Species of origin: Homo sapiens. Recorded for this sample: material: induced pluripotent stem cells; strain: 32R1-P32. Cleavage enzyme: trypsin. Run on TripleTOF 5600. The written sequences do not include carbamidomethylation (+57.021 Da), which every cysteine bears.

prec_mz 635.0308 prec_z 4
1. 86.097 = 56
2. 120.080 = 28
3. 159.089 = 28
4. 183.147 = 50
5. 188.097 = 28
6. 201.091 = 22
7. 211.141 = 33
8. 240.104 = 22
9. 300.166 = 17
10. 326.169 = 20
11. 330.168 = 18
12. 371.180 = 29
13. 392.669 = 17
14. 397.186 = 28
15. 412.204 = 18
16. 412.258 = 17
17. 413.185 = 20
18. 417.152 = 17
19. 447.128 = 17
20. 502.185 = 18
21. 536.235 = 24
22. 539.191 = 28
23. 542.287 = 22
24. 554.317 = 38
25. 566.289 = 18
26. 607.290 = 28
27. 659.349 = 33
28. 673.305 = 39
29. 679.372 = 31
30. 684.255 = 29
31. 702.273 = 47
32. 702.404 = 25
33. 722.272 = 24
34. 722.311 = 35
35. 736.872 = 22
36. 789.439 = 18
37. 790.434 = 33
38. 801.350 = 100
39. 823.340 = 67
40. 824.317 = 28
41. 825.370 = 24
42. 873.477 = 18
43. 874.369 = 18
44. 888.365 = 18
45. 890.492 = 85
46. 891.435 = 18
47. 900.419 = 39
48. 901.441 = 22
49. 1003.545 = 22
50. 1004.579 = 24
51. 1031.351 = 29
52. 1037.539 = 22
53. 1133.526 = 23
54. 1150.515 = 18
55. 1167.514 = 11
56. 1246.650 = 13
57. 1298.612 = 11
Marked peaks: 536.235 -> y4, 607.290 -> y5, 722.311 -> y6, 823.340 -> y7, 702.273 -> b7, 888.365 -> b8, 736.872 -> y13-NH3 2+, 684.255 -> b7-H2O, 1031.351 -> b9-NH3, 330.168 -> internal LTD, 371.180 -> internal CPL, 86.097 -> immonium L/I
Sequence: NTGDADQWCPLLETLTDAEMEK (60%)
Precursor neutral mass: 2536.094 Da